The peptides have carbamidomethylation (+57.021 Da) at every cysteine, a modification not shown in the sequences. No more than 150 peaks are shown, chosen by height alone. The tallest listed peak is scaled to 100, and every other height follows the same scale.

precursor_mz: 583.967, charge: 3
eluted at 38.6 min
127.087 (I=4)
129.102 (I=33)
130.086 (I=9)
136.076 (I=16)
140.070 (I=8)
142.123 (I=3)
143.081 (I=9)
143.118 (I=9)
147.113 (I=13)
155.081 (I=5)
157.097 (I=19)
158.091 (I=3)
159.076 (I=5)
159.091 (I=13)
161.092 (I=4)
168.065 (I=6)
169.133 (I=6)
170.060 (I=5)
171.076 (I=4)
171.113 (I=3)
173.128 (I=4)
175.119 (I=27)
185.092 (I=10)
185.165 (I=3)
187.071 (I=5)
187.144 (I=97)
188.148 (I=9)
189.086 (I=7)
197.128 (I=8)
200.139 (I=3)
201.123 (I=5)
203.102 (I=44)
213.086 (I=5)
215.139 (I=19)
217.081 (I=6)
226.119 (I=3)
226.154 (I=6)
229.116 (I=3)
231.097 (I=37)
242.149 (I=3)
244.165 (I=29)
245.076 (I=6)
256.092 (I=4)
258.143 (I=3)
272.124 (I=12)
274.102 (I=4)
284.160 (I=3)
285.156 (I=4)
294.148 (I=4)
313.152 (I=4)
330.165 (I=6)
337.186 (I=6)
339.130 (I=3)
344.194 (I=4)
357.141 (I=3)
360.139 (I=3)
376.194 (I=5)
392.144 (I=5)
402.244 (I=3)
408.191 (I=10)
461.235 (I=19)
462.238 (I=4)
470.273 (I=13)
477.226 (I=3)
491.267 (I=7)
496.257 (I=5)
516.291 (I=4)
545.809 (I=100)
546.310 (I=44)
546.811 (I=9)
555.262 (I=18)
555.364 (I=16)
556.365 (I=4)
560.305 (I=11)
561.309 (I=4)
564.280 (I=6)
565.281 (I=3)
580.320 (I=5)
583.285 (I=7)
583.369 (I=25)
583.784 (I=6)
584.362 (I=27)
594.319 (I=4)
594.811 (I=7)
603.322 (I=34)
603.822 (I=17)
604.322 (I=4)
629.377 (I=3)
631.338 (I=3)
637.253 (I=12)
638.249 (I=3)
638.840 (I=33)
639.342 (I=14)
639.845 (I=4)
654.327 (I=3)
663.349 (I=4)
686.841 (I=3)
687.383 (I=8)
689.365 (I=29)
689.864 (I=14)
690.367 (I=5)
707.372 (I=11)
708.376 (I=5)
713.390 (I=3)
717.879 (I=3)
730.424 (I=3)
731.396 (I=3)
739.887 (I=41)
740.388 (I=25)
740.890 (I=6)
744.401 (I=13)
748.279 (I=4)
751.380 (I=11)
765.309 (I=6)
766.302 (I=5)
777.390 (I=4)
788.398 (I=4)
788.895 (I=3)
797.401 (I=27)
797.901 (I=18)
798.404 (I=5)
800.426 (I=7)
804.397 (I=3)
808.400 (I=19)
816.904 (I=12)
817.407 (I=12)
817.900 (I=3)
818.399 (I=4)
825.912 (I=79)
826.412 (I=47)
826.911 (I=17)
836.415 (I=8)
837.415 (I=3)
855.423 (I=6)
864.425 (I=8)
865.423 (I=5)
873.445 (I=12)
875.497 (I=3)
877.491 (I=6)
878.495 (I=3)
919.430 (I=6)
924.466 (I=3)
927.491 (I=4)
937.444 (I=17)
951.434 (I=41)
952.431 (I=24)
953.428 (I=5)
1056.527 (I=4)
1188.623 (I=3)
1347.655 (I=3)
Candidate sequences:
* VGDTTADGRFTINQVR [0.99]
Calculated monoisotopic mass: 1748.8806 Da
Explained intensity: 43%
Cleavages seen: 13 of 15
From protein: NADH dehydrogenase subunit E (Moth_1719, Q2RHR8)
Taxon: Moorella thermoacetica
Neutral mass: 1748.879 Da
Stretches of unproven order: G8-R9, Q14-V15
Annotated peaks: 175.12 y1 | 402.24 y3 | 516.29 y4 | 629.38 y5 | 730.42 y6 | 877.49 y7 | 545.81 y9++ | 603.32 y10++ | 638.84 y11++ | 689.37 y12++ | 739.89 y13++ | 797.40 y14++ | 825.91 y15++ | 157.10 b2 | 272.12 b3 | 788.40 b15++ | 158.09 y1-NH3 | 713.39 y6-NH3 | 594.32 y10-H2O++ | 594.81 y10-NH3++ | 816.90 y15-H2O++ | 129.10 a2 | 256.09 GDT-H2O internal | 274.10 GDT internal | 546.31 y9++ isotope | 546.81 y9++ 2nd isotope | 603.82 y10++ isotope | 604.32 y10++ 2nd isotope | 639.34 y11++ isotope | 639.85 y11++ 2nd isotope | 689.86 y12++ isotope | 690.37 y12++ 2nd isotope | 740.39 y13++ isotope | 740.89 y13++ 2nd isotope | 788.90 b15++ isotope | 797.90 y14++ isotope | 798.40 y14++ 2nd isotope | 817.41 y15-H2O++ isotope | 826.41 y15++ isotope | 826.91 y15++ 2nd isotope | 878.50 y7 isotope
Likely also present: TSLSNVEM(ox)LR (2+, m/z 583.30): 189.09 b2 | 564.28 y4 | 663.35 y5 | 777.39 y6 | 864.43 y7

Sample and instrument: The sample was prepared from Moorella thermoacetica ATCC 39073. Experimental condition: strain: ATCC 39073; material: spores; treatment: sporulation at 55 °C; medium: meat liver agar; extract: total spore protein extract. Enzyme: trypsin. Fragment spectra were generated by HCD and measured on Exactive Plus.